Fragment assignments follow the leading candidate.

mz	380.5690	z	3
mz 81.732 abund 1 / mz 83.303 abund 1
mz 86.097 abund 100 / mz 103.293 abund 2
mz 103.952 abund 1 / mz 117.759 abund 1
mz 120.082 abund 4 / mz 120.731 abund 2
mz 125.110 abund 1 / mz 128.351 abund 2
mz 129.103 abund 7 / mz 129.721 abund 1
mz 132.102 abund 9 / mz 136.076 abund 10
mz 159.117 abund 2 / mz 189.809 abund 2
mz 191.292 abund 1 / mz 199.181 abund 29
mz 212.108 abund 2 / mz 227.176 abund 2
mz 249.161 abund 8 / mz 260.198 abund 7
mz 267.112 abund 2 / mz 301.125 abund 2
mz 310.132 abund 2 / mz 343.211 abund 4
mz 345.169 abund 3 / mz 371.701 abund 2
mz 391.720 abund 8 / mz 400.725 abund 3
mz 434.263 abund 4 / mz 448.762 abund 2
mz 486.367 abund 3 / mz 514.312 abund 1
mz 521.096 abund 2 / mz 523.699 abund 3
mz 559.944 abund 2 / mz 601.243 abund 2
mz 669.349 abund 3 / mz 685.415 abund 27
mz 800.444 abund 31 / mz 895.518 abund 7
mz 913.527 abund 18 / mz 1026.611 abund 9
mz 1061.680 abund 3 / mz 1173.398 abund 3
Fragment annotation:
ion	m/z
imm. L/I	86.097
y6	800.444
a2	199.181
y5	685.415
y7	913.527
y8	1026.611
y1	132.102
y6-H2O²⁺	391.720
b7	895.518
y5²⁺	343.211
imm. F	120.082
y6²⁺	400.725
b2	227.176
Ranking:
* LLIDHRFLL	0.99
Share of listed intensity explained: 73%
Bonds covered: 6 of 8
Source protein: Phosphatidylinositol 4,5-bisphosphate 3-kinase catalytic subunit gamma isoform (PIK3CG, P48736)
Protein positions: 467-475
Species: Homo sapiens
Residues the ladder does not order: H5-F7

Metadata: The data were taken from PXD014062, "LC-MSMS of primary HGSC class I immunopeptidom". Derived from Homo sapiens. Sample details: material: ovarian tumor tissue; clinical group: high-grade serous ovarian carcinoma; extract: MHC class I immunoprecipitated peptides (W6/32). The workflow contained no protease digestion step. Spectra were acquired on Q Exactive HF.